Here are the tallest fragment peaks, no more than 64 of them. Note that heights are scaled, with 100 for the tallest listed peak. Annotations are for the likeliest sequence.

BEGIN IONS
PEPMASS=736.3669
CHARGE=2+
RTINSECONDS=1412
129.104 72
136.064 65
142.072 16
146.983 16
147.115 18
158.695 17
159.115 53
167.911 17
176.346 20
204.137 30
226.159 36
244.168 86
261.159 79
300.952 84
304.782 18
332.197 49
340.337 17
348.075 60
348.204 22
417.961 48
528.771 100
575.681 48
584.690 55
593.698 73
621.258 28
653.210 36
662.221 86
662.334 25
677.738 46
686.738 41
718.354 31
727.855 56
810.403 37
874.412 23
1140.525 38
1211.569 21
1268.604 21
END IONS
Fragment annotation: a_2 at 129.104, y_1 at 147.115, y_2 at 204.137, y_3 at 261.159, y_4 at 332.197, y_7 at 662.334, precursor-NH3^2 at 727.855, b_10 at 810.403, y_9 at 874.412, b_13 at 1140.525, b_14 at 1211.569, b_15 at 1268.604
ID: VGGGGGGRPDMAQAGGK
Reliability: good
Could also be: -
Formula: C58H98N22O21S; Share of listed intensity explained: 30%; Backbone bonds with an ion: 6 of 16

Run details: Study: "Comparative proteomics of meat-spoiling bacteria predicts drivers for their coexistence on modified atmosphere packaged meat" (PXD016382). Experimental condition: material: bacterial cells; medium: meat simulation medium; time: exponential growth phase. Proteolysis was carried out with trypsin. Instrument used: Q Exactive HF-X. Fragmentation used: HCD.